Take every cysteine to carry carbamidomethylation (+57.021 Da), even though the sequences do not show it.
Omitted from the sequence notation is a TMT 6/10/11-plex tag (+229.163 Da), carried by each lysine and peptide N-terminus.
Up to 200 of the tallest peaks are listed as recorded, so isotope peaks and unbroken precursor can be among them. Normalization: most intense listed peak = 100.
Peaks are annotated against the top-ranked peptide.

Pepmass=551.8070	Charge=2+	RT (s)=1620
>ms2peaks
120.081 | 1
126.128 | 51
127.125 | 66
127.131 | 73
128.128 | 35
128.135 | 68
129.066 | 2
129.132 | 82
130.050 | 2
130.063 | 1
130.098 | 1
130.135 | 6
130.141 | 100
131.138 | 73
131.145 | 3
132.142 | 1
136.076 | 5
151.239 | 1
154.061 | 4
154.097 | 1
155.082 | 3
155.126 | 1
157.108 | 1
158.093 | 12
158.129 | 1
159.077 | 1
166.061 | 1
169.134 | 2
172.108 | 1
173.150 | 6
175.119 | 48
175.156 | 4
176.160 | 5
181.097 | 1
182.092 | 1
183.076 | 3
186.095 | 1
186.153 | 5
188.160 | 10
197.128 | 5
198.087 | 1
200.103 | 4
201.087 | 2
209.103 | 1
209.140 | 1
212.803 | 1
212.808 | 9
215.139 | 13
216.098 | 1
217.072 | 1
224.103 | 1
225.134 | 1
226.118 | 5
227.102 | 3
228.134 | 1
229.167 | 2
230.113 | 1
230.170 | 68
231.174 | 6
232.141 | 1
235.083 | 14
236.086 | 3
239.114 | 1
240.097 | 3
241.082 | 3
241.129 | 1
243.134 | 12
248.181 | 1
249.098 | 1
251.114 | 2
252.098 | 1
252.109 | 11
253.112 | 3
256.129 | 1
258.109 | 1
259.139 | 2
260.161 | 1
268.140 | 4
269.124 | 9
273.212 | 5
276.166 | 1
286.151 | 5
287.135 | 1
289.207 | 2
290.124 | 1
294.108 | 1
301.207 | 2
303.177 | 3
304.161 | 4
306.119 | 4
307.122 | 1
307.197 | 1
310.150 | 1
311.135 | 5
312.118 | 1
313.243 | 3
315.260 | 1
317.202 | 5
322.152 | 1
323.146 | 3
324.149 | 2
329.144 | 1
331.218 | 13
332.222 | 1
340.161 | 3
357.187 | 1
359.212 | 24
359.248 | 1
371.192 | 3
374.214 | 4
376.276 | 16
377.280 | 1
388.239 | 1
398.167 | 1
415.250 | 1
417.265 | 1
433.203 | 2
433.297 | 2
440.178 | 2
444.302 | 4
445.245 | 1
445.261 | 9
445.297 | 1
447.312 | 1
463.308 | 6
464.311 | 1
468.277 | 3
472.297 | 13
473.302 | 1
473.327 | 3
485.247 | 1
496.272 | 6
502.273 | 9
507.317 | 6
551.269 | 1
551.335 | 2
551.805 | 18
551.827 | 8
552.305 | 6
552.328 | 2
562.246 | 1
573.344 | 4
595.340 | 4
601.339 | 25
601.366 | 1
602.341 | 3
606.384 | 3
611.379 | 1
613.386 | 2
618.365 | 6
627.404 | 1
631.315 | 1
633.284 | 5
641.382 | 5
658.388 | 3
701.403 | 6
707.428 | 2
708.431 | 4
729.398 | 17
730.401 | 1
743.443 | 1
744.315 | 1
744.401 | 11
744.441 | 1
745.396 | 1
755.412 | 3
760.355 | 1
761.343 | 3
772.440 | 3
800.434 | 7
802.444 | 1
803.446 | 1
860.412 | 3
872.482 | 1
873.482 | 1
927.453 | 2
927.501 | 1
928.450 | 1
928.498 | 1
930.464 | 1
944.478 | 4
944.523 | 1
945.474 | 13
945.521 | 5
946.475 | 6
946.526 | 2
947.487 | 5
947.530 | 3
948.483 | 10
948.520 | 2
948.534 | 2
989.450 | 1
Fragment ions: y1+ +R (175.119), y2+ +Q (303.177), y3+ +A (374.214), y4+ +Q (502.273), y5+ +E (631.315), y6+ +L (744.401), b1+ +E (359.212), b2+ +L (472.297), b3+ +E (601.339), b4+ +Q (729.398), b5+ +A (800.434), y1-H2O+ (157.108), y1-NH3+ (158.093), y2-NH3+ (286.151), y3-NH3+ (357.187), y4-NH3+ (485.247), a1+ (331.218), a2+ (444.302), a3+ (573.344), a4+ (701.403), a5+ (772.440), precursor++ (551.805), EQA-H2O internal (311.135), EQA internal (329.144), LEQ internal (371.192), cleaved tag (230.170), tag reporter (126.128), tag reporter (127.125), tag reporter (127.131), tag reporter (128.128), tag reporter (128.135), tag reporter (129.132), tag reporter (130.135), tag reporter (130.141), tag reporter (131.138), tag reporter (131.145), tag reporter iso1 (132.142), cleaved tag iso1 (231.174), a1+ iso1 (332.222), b2+ iso1 (473.302), precursor++ iso1 (552.305), b3+ iso1 (602.341), b4+ iso1 (730.401)
Best match: ELEQAQR
Match probability: 99%
Other contenders: none found
PTMs: only the fixed ones
Calculated monoisotopic mass: 1101.5981 Da
Explained intensity: 67%
Bonds covered: 6 of 6
Protein match: Cgnl1 protein (Cgnl1, B2RY19)

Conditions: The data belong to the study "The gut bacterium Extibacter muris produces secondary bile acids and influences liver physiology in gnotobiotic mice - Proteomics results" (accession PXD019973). Derived from Mus musculus. Conditions of this sample: material: liver. Proteolytic enzyme: trypsin. MS instrument: Q Exactive HF.